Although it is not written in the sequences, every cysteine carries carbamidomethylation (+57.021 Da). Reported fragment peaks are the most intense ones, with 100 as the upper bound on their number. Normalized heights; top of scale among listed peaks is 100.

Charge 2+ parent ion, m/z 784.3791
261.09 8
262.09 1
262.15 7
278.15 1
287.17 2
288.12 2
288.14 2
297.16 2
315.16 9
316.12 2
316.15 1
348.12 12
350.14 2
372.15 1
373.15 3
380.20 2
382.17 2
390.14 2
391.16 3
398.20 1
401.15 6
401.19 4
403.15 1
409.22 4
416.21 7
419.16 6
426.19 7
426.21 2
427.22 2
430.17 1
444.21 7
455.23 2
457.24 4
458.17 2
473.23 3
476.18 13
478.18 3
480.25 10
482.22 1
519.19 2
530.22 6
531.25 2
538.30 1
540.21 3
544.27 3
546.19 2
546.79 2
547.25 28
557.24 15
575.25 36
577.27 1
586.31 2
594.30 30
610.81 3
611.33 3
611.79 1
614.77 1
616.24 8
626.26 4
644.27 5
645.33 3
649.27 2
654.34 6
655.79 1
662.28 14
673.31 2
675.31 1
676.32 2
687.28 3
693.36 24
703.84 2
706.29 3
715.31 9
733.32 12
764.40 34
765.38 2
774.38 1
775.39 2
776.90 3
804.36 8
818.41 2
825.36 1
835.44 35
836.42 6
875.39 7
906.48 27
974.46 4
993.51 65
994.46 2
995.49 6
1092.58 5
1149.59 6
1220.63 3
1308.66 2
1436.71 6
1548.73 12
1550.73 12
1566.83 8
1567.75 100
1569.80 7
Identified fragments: 262.15 [y2]; 409.22 [y3]; 480.25 [y4]; 594.30 [y5]; 693.36 [y6]; 764.40 [y7]; 835.44 [y8]; 906.48 [y9]; 993.51 [y10]; 1092.58 [y11]; 546.79 [y11^2]; 1149.59 [y12]; 1220.63 [y13]; 654.34 [y14^2]; 1436.71 [y15]; 261.09 [b2]; 348.12 [b3]; 419.16 [b4]; 476.18 [b5]; 575.25 [b6]; 662.28 [b7]; 733.32 [b8]; 804.36 [b9]; 875.39 [b10]; 974.46 [b11]; 577.27 [y5-NH3]; 818.41 [y8-NH3]; 645.33 [y14-H2O^2]; 401.15 [b4-H2O]; 458.17 [b5-H2O]; 557.24 [b6-H2O]; 644.27 [b7-H2O]; 715.31 [b8-H2O]; 391.16 [a4]; 547.25 [a6]; 1567.75 [precursor]; 288.12 [internal ESA]; 315.16 [internal SAGV]
Leading candidate: MESAGVSAAAVNAFSR
Confidence: 0.99
PTMs: none | Molecular formula: C65H106N20O23S | Share of listed intensity explained: 75% | Bonds covered: 14 of 15 | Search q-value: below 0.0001 | Taxon: Akkermansia muciniphila | Precursor neutral mass: 1566.744 Da | Order not shown by the fragments: S15-R16

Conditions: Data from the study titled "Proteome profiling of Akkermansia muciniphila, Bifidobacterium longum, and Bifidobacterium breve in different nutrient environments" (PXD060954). Derived from Akkermansia muciniphila ATCC BAA-835. Conditions of this sample: strain: ATCC BAA-835; treatment: monoculture; medium: BHI base medium; material: cell pellet; time: 24 h. Proteins were digested with trypsin. Recorded on timsTOF Pro.